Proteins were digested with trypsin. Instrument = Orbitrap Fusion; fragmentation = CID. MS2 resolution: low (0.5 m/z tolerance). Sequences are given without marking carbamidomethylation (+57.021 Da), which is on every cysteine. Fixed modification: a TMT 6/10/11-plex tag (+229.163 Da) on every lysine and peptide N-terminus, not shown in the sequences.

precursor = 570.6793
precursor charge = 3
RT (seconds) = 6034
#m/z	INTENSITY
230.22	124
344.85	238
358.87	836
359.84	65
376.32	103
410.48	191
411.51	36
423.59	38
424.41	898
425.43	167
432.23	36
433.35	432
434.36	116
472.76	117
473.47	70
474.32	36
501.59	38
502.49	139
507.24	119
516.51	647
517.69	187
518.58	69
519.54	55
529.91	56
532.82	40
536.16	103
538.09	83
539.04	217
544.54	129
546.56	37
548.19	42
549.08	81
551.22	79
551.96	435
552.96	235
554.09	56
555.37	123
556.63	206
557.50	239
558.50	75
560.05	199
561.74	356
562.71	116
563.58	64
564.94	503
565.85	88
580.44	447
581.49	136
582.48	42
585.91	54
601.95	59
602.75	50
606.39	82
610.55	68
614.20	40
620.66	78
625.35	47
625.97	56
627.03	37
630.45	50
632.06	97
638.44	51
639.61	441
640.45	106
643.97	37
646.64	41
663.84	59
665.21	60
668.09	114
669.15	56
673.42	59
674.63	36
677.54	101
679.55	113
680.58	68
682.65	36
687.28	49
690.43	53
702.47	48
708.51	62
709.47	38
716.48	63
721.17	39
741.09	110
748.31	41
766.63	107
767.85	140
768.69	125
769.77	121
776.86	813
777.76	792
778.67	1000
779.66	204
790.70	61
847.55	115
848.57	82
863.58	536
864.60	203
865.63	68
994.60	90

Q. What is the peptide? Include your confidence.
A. {"KEMPSVFGK": 0.99}

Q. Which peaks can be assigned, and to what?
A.
ion	m/z
b2^2	358.87
y1	376.32
b3^2	424.41
y2	433.35
y2 iso1	434.36
b4^2	472.76
b5^2	516.51
prec-18^3	564.94
y3	580.44
y3 iso1	581.49
b7^2	639.61
b8^2	668.09
y4	679.55
b2	716.48
y5	766.63
b3	847.55
y6	863.58
y6 iso1	864.60
y7	994.60